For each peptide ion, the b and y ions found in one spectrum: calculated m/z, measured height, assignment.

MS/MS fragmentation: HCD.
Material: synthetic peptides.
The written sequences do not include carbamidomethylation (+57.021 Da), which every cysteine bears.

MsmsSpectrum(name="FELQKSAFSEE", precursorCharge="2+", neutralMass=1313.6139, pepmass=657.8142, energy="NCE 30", mz=np.array([148.060,277.118,364.135,390.202,399.187,511.203,518.261,519.759,646.356,733.388,797.368,804.425,925.426,951.493,1038.510,1167.553]), i=np.array([62.01,100.00,17.00,14.00,3.00,4.00,12.00,10.00,5.00,7.00,26.00,13.00,18.99,18.01,48.00,11.00]), ann=["y1+","b2+","y3+","b3+","y7++","y4+","b4+","y9++","b5+","b6+","y7+","b7+","y8+","b8+","y9+","y10+"])

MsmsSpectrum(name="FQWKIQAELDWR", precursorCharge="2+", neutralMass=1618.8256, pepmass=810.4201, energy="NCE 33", mz=np.array([175.119,276.134,361.198,462.214,476.225,579.817,589.309,590.309,672.857,703.393,718.352,789.389,831.451,902.488,917.448,1030.532,1031.531,1158.627,1259.642,1344.706]), i=np.array([14.00,52.98,100.00,10.00,4.00,8.00,6.00,4.00,8.00,13.00,9.00,23.00,3.00,3.00,42.99,52.00,31.01,21.00,5.00,23.00]), ann=["y1+","b2+","y2+","b3+","y3+","y9++","y4+","b4+","y10++","b5+","y5+","y6+","b6+","b7+","y7+","y8+","b8+","y9+","b10+","y10+"])

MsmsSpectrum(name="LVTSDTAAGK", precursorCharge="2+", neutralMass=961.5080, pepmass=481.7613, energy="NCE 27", mz=np.array([147.113,204.134,213.160,275.171,314.207,346.208,375.685,447.256,562.283,649.315,750.363,849.431]), i=np.array([1.00,3.00,27.00,3.00,2.00,2.00,5.00,4.00,6.00,14.00,100.00,7.00]), ann=["y1+","y2+","b2+","y3+","b3+","y4+","y8++","y5+","y6+","y7+","y8+","y9+"])

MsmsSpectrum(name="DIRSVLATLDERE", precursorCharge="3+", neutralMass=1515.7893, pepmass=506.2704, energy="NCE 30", mz=np.array([148.060,229.118,286.164,304.162,331.161,342.706,378.224,381.685,385.219,428.748,433.204,472.251,548.231,571.320,644.846,661.315,684.404,755.441,762.363,833.400,856.489]), i=np.array([2.00,3.00,2.00,8.00,8.00,3.00,3.00,4.00,2.00,4.00,48.00,5.00,100.00,52.00,1.00,41.99,45.00,38.99,34.01,17.00,18.01]), ann=["y1+","b2+","b5++","y2+","y5++","b6++","b7++","y6++","b3+","b8++","y3+","b4+","y4+","b5+","y11++","y5+","b6+","b7+","y6+","y7+","b8+"])

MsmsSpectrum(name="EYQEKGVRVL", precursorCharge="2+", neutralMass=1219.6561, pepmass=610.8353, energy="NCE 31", mz=np.array([293.113,387.271,421.172,464.782,486.340,495.754,543.361,545.288,546.314,671.456,800.499,928.557]), i=np.array([12.00,18.01,16.00,14.00,8.00,11.00,100.00,21.00,30.00,73.00,75.00,49.00]), ann=["b2+","y3+","b3+","y8++","y4+","b8++","y5+","b9++","y9++","y6+","y7+","y8+"])